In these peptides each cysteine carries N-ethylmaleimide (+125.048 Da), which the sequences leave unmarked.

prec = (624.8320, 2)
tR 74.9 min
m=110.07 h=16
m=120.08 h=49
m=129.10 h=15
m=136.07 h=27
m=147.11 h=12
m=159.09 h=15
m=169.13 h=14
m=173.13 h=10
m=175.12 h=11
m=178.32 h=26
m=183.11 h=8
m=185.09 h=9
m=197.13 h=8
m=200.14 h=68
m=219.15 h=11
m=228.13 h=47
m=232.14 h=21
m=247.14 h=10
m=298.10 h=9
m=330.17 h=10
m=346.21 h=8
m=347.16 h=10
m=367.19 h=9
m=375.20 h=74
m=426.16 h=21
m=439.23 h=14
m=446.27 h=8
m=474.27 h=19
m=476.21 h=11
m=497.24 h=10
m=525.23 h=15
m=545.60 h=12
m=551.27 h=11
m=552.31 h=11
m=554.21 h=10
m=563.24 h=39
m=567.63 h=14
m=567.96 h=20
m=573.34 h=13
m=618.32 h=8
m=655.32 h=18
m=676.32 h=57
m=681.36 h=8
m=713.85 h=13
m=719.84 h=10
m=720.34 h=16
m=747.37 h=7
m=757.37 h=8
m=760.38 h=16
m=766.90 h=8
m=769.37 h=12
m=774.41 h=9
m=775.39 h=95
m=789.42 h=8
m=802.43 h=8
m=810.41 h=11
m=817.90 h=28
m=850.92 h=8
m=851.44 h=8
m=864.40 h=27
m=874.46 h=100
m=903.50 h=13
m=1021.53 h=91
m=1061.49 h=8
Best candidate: NLFVVLSEN[Deamidated]GR (confidence 98%)
Molecular formula: C55H89N15O18
Theoretical neutral mass: 1247.6510 Da
Assigned peaks:
120.08,F immonium
175.12,y1
200.14,a2
219.15,int. FV-CO
228.13,b2
232.14,y2
247.14,int. FV
330.17,int. LSE
346.21,int. FVV
347.16,y3
375.20,b3
446.27,a4
474.27,b4
476.21,y4
563.24,y5
573.34,b5
676.32,y6
775.39,y7
874.46,y8
1021.53,y9

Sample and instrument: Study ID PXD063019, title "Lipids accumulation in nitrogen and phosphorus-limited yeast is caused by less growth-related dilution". Species listed for the study: Yarrowia lipolytica and Rhodotorula toruloides. Experimental condition: strain: IFO0880; material: cells; method: label-free data-dependent acquisition, Orbitrap Fusion Lumos. Enzymatic digestion was performed using trypsin. The technique used to fragment the peptides was HCD.